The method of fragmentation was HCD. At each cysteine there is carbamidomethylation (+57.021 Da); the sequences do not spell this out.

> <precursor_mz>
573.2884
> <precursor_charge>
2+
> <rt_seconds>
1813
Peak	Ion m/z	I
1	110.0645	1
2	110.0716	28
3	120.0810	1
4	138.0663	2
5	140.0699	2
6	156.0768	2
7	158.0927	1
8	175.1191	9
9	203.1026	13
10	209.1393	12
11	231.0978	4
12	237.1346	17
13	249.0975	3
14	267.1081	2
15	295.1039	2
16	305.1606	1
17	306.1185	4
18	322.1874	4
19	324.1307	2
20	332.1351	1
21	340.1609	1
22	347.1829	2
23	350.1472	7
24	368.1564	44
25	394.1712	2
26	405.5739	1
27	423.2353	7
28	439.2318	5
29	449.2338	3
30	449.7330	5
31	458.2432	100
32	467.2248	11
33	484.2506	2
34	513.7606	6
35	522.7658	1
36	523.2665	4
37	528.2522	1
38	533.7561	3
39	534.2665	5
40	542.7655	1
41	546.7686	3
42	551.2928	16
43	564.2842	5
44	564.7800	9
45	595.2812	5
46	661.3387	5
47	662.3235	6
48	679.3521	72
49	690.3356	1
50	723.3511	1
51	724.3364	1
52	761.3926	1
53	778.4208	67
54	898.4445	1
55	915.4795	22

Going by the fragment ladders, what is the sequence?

Precursor m/z 573.2884 at 2+ works out to 1144.562 Da neutral mass.

The y series is read from the C-terminus and starts from water plus a proton (19.018):
y1 175.1191: +156.1013 = R
y2 322.1874: +147.0683 = F
y3 423.2353: +101.0479 = T
y4 551.2928: +128.0575 = Q
y5 679.3521: +128.0593 = Q
y6 778.4208: +99.0687 = V
y7 915.4795: +137.0587 = H
End of the y ladder to MH+: 230.09 = a gap (could be E + T, or M + V, in either order)

From a start of one proton (1.007), the b ions read from the N-terminal end:
b2 231.0978: +230.0905 = a gap (could be E + T, or M + V, in either order)
b3 368.1564: +137.0586 = H
b4 467.2248: +99.0684 = V
b5 595.2812: +128.0564 = Q

What the steps support is [230.0905]HVQQTFR; they leave the rest open.

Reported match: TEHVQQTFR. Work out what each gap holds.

TE accounts for the 230.0905 gap (calc. 230.090).
Peptide mass: 1144.563 Da (calculated).

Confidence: 99%
Interpreted peaks:
* 110.07 = imm. H
* 120.08 = imm. F
* 158.09 = y1-NH3
* 175.12 = y1
* 203.10 = a2
* 209.14 = int(HV-CO)
* 231.10 = b2
* 237.13 = int(HV)
* 249.10 = int(EH-H2O)
* 267.11 = int(EH)
* 305.16 = y2-NH3
* 322.19 = y2
* 340.16 = a3
* 350.15 = b3-H2O
* 368.16 = b3
* 423.24 = y3
* 439.23 = a4
* 449.23 = y7-H2O^2
* 449.73 = y7-NH3^2
* 458.24 = y7^2
* 467.22 = b4
* 513.76 = y8-H2O^2
* 522.77 = y8^2
* 534.27 = y4-NH3
* 551.29 = y4
* 564.28 = parent-H2O^2
* 564.78 = parent-NH3^2
* 595.28 = b5
* 661.34 = y5-H2O
* 662.32 = y5-NH3
* 679.35 = y5
* 761.39 = y6-NH3
* 778.42 = y6
* 898.44 = y7-NH3
* 915.48 = y7